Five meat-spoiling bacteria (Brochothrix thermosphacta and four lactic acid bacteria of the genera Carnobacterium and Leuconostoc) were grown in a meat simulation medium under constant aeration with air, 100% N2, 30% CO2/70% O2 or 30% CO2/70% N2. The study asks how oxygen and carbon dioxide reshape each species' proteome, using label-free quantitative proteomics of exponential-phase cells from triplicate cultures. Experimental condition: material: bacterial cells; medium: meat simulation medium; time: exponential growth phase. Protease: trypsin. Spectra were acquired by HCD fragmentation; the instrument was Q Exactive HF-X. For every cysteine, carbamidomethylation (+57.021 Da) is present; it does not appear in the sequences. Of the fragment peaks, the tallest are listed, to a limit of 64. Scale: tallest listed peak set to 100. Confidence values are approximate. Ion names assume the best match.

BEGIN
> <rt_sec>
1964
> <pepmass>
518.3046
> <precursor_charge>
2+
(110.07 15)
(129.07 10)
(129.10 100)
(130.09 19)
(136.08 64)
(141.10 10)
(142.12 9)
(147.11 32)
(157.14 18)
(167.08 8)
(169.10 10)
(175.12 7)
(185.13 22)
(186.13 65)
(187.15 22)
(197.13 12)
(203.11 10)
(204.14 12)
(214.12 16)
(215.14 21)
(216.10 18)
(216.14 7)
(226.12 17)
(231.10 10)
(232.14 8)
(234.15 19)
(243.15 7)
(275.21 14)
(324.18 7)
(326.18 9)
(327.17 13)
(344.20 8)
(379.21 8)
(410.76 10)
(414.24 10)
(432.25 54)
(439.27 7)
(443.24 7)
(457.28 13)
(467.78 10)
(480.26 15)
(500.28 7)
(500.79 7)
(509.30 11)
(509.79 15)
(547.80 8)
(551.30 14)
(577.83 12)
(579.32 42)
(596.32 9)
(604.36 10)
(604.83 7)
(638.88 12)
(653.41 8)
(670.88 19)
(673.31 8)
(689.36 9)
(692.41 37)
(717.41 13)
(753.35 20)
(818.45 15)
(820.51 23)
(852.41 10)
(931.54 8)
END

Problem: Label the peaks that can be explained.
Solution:
| m/z | ion |
|---|---|
| 147.11 | y1 |
| 234.15 | y2 |
| 432.25 | y4 |
| 579.32 | y5 |
| 692.41 | y6 |
| 820.51 | y7 |
| 410.76 | y7++ |
| 467.78 | y8++ |
| 216.10 | b2 |
| 344.20 | b3 |
| 457.28 | b4 |
| 604.36 | b5 |
| 129.10 | y1-H2O |
| 130.09 | y1-NH3 |
| 216.14 | y2-H2O |
| 414.24 | y4-H2O |
| 327.17 | b3-NH3 |
| 439.27 | b4-H2O |
| 509.30 | parent-H2O++ |
| 509.79 | parent-NH3++ |

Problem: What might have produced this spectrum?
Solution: TNKLFPTSK 0.99

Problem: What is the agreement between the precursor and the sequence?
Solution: The theoretical value, m/z 518.2953, yields a relative error of +17.9 ppm.

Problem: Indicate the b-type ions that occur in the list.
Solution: b2, b3, b4 and b5.

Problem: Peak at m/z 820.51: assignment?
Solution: Ion y7 is the peak at m/z 820.51: the last 7 residues (KLFPTSK), charge 1+.

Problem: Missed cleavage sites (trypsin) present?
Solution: It contains 1, located after K3.